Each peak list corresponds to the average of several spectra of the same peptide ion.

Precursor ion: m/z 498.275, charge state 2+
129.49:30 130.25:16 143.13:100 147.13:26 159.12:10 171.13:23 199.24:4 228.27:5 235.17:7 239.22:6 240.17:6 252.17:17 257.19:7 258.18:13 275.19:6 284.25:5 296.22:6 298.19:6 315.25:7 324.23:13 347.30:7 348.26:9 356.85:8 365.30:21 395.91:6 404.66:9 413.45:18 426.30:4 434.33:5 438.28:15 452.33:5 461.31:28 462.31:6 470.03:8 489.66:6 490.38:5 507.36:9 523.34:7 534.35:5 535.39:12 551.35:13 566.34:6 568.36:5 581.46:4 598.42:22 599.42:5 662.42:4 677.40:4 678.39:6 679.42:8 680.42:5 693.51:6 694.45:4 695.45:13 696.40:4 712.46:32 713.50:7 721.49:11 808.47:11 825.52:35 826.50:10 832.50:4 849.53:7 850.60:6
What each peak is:
143.13  a(2)
147.13  y(1)
159.12  imm(W)
171.13  b(2)
257.19  y(2)-H2O
258.18  y(2)-NH3
275.19  y(2)
284.25  b(3)
356.85  y(5)++
413.45  y(6)++
461.31  y(3)
462.31  y(3) isotope
507.36  a(5)
535.39  b(5)
581.46  y(4)-NH3
598.42  y(4)
599.42  y(4) isotope
695.45  y(5)-NH3
696.40  y(5)-NH3 isotope
712.46  y(5)
713.50  y(5) isotope
721.49  b(6)
808.47  y(6)-NH3
825.52  y(6)
826.50  y(6) isotope
832.50  b(7)-NH3
849.53  b(7)
Putative peptide: GLLNHWQK
Conf.: 0.99
Runners-up: n/a
Elemental formula: C46H70N14O11; Calculated mass: 994.5348 Da; Matched intensity: 59%

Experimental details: The material is from Zea mays. Fragmentation was done with HCD. Low-resolution MS/MS; allow 0.5 m/z on fragment masses.